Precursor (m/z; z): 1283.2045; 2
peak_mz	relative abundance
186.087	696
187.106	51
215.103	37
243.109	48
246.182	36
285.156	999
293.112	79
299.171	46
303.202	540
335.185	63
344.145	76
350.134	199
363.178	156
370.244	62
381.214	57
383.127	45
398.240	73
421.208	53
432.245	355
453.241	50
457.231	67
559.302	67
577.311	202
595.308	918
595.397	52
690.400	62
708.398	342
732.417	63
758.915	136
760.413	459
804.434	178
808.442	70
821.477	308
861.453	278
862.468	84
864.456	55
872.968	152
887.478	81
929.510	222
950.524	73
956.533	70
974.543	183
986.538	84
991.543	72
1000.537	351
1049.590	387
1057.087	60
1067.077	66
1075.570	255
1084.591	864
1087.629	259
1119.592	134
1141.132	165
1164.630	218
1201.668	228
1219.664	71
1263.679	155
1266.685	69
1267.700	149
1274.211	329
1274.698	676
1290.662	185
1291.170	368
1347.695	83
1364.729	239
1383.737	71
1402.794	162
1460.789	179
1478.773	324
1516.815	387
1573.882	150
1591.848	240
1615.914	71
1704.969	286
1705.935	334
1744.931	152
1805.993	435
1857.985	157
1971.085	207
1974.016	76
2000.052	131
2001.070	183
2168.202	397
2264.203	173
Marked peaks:
y_2 +VK	246.18
y_3 +G	303.20
y_4 +E	432.25
y_5 +Y	595.31
y_6 +I	708.40
y_7 +L	821.48
y_8 +E	950.52
y_9 +V	1049.59
y_10 +D	1164.63
y_11 +V	1263.68
y_12 +T	1364.73
y_13 +N	1478.77
y_14 +L	1591.85
y_15 +L	1704.97
y_16 +T	1805.99
y_17 +H(cam)	2000.05
y_17^2+	1000.54
y_19^2+ +PA	1084.59
y_20^2+ +L	1141.13
b_2 +GQ	186.09
b_3 +V	285.16
b_4 +L	398.24
b_7 +PAH(cam)	760.41
b_8 +T	861.45
b_9 +L	974.54
b_10 +L	1087.63
b_11 +N	1201.67
b_14 +TVD	1516.82
b_14^2+	758.92
b_15^2+ +V	808.44
b_16 +E	1744.93
b_16^2+	872.97
b_17 +L	1857.99
b_17^2+	929.51
b_18 +I	1971.09
y_12-NH3	1347.70
y_13-H2O	1460.79
y_17-H2O^2+	991.54
y_19-H2O^2+	1075.57
y_20-NH3	2264.20
b_4-NH3	381.21
b_9-H2O	956.53
b_16-NH3^2+	864.46
a_4	370.24
a_7	732.42
precursor-H2O^2+	1274.21
precursor-NH3^2+	1274.70
VD-CO internal	187.11
VD internal	215.10
YE internal	293.11
DVE internal	344.15
YEG internal	350.13
PAH(cam) internal	363.18
DVEL internal	457.23
PAH(cam)TL internal	577.31
y_17 13C	2001.07
Ranking: {"GQVLPAH(cam)TLLNTVDVELIYEGVK": "90%"}
Elemental formula: C116H189N29O36
Precursor mass error: +3.7 ppm
Bonds covered: 19 of 22
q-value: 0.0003
Observed mass: 2564.394 Da
Residues the ladder does not order: G1-Q2, P5-A6, V22-K23

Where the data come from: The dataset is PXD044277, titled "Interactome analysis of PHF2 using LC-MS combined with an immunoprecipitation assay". In terms of species, the sample is from Homo sapiens. Experimental condition: strain: HepG2; material: cells; genotype: overexpression of Flag/SBP-tagged PHF2; extract: streptavidin affinity pull-down; treatment: bait: Flag/SBP-PHF2. Proteolysis: trypsin. Measured on Q Exactive (HCD).